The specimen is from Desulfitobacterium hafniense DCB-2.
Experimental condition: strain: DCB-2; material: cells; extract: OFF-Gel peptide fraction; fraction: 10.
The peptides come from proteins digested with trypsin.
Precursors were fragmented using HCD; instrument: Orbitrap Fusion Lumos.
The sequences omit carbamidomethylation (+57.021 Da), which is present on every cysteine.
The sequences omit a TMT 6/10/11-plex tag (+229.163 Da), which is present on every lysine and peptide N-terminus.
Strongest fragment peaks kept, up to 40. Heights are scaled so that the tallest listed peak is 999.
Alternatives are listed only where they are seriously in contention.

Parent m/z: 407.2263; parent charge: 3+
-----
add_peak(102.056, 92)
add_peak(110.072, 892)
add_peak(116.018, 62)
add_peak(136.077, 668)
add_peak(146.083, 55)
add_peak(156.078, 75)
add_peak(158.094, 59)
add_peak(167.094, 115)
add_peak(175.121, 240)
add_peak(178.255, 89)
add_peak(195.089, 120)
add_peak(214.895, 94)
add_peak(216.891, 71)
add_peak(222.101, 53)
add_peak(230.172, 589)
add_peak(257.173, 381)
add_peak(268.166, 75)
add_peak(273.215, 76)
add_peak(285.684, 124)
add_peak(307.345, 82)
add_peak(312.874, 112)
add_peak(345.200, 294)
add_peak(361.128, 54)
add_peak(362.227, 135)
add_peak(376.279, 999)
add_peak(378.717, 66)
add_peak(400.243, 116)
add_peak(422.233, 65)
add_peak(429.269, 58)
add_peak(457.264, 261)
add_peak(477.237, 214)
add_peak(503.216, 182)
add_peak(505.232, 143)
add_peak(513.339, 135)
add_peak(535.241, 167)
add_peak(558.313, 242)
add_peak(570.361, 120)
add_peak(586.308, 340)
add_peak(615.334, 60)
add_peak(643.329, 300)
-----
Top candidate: M[+15.9949]SGEGHK
Confidence: 99%
Chemical formula: C45[13C]8H88N12[15N]2O16S
Calculated mass: 1218.6433 Da
Cleavages seen: 5 of 6
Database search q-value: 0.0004
From protein: DNA-directed RNA polymerase subunit beta (rpoB, B8G1V8)
Protein positions: 304-310
Protein's organism: Desulfitobacterium hafniense
Peptide ends: one end was not made by the enzyme
Residues the ladder does not order: G3-E4
Fragment matches:
-----
add_peak(102.056, 92) immonium E
add_peak(110.072, 892) immonium H
add_peak(116.018, 62) unassigned
add_peak(136.077, 668) unassigned
add_peak(146.083, 55) unassigned
add_peak(156.078, 75) unassigned
add_peak(158.094, 59) unassigned
add_peak(167.094, 115) unassigned
add_peak(175.121, 240) unassigned
add_peak(178.255, 89) unassigned
add_peak(195.089, 120) unassigned
add_peak(214.895, 94) unassigned
add_peak(216.891, 71) unassigned
add_peak(222.101, 53) unassigned
add_peak(230.172, 589) tag ion
add_peak(257.173, 381) y2(2+)
add_peak(268.166, 75) unassigned
add_peak(273.215, 76) unassigned
add_peak(285.684, 124) y3(2+)
add_peak(307.345, 82) unassigned
add_peak(312.874, 112) unassigned
add_peak(345.200, 294) unassigned
add_peak(361.128, 54) unassigned
add_peak(362.227, 135) unassigned
add_peak(376.279, 999) y1
add_peak(378.717, 66) y5(2+)
add_peak(400.243, 116) b2-CH4SO
add_peak(422.233, 65) y6(2+)
add_peak(429.269, 58) unassigned
add_peak(457.264, 261) b3-CH4SO
add_peak(477.237, 214) unassigned
add_peak(503.216, 182) unassigned
add_peak(505.232, 143) unassigned
add_peak(513.339, 135) y2
add_peak(535.241, 167) unassigned
add_peak(558.313, 242) unassigned
add_peak(570.361, 120) y3
add_peak(586.308, 340) b4-CH4SO
add_peak(615.334, 60) unassigned
add_peak(643.329, 300) b5-CH4SO
-----